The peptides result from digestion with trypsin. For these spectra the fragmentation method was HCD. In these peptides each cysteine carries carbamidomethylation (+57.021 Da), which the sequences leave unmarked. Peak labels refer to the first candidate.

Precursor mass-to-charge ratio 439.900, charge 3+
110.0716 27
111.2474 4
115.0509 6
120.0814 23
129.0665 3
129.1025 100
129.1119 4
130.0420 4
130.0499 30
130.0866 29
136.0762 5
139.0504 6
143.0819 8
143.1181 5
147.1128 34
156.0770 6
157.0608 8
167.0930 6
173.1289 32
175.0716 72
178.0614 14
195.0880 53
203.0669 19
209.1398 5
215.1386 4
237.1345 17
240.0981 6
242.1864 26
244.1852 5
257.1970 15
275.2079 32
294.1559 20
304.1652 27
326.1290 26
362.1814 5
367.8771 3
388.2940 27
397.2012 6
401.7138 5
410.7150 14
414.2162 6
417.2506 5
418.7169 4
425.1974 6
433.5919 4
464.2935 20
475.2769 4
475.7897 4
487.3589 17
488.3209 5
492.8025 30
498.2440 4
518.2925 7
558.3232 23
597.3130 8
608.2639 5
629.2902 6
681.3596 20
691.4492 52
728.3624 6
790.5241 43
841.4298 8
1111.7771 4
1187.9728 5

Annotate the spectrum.
* 147.1128 = y1
* 275.2079 = y2
* 388.2940 = y3
* 487.3589 = y4
* 244.1852 = y4++
* 691.4492 = y6
* 790.5241 = y7
* 464.2935 = y8++
* 492.8025 = y9++
* 558.3232 = y10++
* 203.0669 = b2
* 129.1025 = y1-H2O
* 130.0866 = y1-NH3
* 257.1970 = y2-H2O
* 175.0716 = a2
* 167.0930 = internal-GH-CO
* 195.0880 = internal-GH
* 209.1398 = internal-HV-CO
* 237.1345 = internal-HV
* 242.1864 = internal-IK
* 294.1559 = internal-GHV
* 304.1652 = internal-VGF
* 326.1290 = internal-MGH
* 417.2506 = internal-GFVI
* 425.1974 = internal-MGHV
* 488.3209 = internal-FVIK
* 110.0716 = immonium H
* 120.0814 = immonium F

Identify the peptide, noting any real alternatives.
DSMGHVGFVIKK
How sure: very likely, 90%

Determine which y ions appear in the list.
y1, y2, y3, y4, y6, y7, y8, y9 and y10.

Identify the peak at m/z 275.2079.
The peak at m/z 275.2079 is assigned to y2, which represents the last 2 residues (KK), charge 1+.

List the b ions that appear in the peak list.
b2.